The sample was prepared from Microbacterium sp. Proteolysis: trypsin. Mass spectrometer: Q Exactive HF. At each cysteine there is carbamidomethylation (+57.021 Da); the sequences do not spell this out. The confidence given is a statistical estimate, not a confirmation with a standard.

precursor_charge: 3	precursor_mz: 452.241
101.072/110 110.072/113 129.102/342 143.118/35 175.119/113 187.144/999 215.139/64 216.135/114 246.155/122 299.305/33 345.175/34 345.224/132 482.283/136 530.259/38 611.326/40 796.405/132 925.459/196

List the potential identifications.
  TLSKENAEHVAR - 0.99

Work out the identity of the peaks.
y1 (175.119), y2 (246.155), y3 (345.224), y4 (482.283), y5 (611.326), y7 (796.405), b2 (215.139), a2 (187.144), internal SK (216.135), internal SKE (345.175), immonium H (110.072)

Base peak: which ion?
That peak, m/z 187.144, is a2: the first 2 residues (TL), charge 1+, minus CO.

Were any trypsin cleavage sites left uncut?
The enzyme failed to cut after K4, giving a count of 1.

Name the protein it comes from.
Primosomal protein (PWF71_06030, A0AAJ5VDH8, Microbacterium maritypicum), residues 360 to 371.

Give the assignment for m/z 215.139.
m/z 215.139 represents b2, namely the first 2 residues (TL), charge 1+.